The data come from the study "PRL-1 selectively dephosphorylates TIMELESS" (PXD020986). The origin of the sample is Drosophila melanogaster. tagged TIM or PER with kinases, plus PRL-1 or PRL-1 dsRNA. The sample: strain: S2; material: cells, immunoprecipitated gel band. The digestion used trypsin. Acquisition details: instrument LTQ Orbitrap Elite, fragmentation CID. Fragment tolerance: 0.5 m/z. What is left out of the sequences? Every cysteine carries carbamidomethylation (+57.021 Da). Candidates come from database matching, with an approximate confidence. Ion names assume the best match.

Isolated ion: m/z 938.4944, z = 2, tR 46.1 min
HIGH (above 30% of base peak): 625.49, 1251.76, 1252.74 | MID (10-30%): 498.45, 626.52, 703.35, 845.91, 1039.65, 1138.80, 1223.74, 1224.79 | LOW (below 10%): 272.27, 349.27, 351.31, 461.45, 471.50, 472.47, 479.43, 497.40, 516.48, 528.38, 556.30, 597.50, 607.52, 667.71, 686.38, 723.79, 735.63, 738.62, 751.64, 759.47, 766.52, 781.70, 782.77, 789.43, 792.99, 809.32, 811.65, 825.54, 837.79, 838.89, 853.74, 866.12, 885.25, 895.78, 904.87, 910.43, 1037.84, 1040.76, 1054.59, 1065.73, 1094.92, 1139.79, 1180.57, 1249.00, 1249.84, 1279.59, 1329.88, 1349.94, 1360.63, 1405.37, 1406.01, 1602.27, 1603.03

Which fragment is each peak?
1251.76 [b13]; 625.49 [y7]; 1252.74 [b13 M+1]; 1223.74 [a13]; 626.52 [y7 M+1]; 845.91 [y18 2+]; 703.35 [y15 2+]; 1138.80 [b12]; 1039.65 [b11]; 607.52 [y7-H2O]; 738.62 [y8]; 1139.79 [b12 M+1]; 1094.92 [y12]; 528.38 [y6]; 825.54 [a9]; 1249.00 [y14]; 853.74 [b9]; 471.50 [y5]; 837.79 [y9]; 272.27 [a3]; 1040.76 [b11 M+1]; 1249.84 [y14 M+1]; 1406.01 [b15]

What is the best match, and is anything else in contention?
GEIGDRGPAGEVIPGPVGAK - 99%

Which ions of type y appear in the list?
y5, y6, y7, y8, y9, y12, y14, y15 and y18.

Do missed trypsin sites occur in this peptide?
Cleavage did not occur after R6; the total is 1.

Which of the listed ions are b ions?
b9, b11, b12, b13 and b15.

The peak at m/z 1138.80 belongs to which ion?
m/z 1138.80: b12, the first 12 residues (GEIGDRGPAGEV), charge 1+.